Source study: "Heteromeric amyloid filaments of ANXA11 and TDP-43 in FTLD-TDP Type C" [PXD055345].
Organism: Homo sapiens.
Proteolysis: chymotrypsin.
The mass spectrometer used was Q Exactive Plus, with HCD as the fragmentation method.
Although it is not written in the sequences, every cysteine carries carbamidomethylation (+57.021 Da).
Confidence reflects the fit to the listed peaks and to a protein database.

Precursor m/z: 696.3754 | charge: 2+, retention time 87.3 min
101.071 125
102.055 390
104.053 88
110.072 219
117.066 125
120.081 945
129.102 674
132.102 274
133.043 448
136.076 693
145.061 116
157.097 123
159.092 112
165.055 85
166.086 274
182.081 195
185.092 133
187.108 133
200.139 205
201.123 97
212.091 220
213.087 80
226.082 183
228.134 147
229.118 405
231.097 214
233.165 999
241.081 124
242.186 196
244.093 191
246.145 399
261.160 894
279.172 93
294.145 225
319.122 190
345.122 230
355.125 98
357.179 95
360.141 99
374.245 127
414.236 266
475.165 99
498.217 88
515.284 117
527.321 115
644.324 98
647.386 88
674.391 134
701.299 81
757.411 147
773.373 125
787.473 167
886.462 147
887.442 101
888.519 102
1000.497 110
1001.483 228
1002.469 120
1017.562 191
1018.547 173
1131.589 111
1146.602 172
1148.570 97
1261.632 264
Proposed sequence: IFLKN(deam)GITEENL - 95%
Formula: C63H102N14O21; Precursor mass error: +1.3 ppm; Share of listed intensity explained: 53%; Protein: Syntaxin-binding protein 1 (STXBP1, P61764); Position in protein: 412-423; Precursor neutral mass: 1390.736 Da; Order not fixed by the main ion series: I1-F2, K4-G6
Ion assignments:
101.071 125 unassigned
102.055 390 imm E
104.053 88 unassigned
110.072 219 unassigned
117.066 125 unassigned
120.081 945 imm F
129.102 674 unassigned
132.102 274 y1
133.043 448 unassigned
136.076 693 unassigned
145.061 116 unassigned
157.097 123 unassigned
159.092 112 unassigned
165.055 85 unassigned
166.086 274 unassigned
182.081 195 unassigned
185.092 133 unassigned
187.108 133 unassigned
200.139 205 unassigned
201.123 97 unassigned
212.091 220 unassigned
213.087 80 int(TE-H2O)
226.082 183 int(EN-H2O)
228.134 147 y2-H2O
229.118 405 y2-NH3
231.097 214 int(TE)
233.165 999 a2
241.081 124 unassigned
242.186 196 int(LK)
244.093 191 int(EN)
246.145 399 y2
261.160 894 b2
279.172 93 unassigned
294.145 225 unassigned
319.122 190 unassigned
345.122 230 unassigned
355.125 98 unassigned
357.179 95 y3-H2O
360.141 99 int(TEE)
374.245 127 b3
414.236 266 int(LKN(deam)G)
475.165 99 unassigned
498.217 88 unassigned
515.284 117 unassigned
527.321 115 unassigned
644.324 98 unassigned
647.386 88 unassigned
674.391 134 b6
701.299 81 unassigned
757.411 147 unassigned
773.373 125 unassigned
787.473 167 b7
886.462 147 unassigned
887.442 101 unassigned
888.519 102 b8
1000.497 110 y9-H2O
1001.483 228 y9-NH3
1002.469 120 unassigned
1017.562 191 b9
1018.547 173 unassigned
1131.589 111 y10
1146.602 172 b10
1148.570 97 unassigned
1261.632 264 y11-NH3